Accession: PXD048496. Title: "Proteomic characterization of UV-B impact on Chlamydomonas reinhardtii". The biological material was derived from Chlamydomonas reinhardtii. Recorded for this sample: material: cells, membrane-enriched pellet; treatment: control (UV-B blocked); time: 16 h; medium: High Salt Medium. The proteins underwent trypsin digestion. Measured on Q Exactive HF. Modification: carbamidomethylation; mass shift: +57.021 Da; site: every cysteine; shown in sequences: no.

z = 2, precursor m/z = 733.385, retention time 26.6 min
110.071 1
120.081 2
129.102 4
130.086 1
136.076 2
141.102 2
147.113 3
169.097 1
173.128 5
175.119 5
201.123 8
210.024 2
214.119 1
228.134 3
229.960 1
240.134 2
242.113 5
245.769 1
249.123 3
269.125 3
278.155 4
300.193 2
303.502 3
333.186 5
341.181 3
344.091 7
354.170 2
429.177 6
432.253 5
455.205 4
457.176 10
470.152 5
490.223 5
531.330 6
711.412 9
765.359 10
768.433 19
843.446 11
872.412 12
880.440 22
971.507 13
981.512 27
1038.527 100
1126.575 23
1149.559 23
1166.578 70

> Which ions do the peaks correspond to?
175.119 y1 +R; 333.186 y3 +SA; 432.253 y4 +V; 531.330 y5 +V; 880.440 y8 +GYE; 981.512 y9 +T; 1038.527 y10 +G; 1166.578 y11 +Q; 201.123 b2 +SL; 300.193 b3 +V; 1149.559 y11-NH3; 173.128 a2; 228.134 int. VQ; 136.076 Y immonium

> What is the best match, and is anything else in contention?
- SLVQGTGYEVVSAR	high

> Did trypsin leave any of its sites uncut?
No missed sites.

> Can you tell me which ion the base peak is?
Peak m/z 1038.527 -> y10: the last 10 residues (GTGYEVVSAR), charge 1+.

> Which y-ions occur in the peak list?
y1, y3, y4, y5, y8, y9, y10 and y11.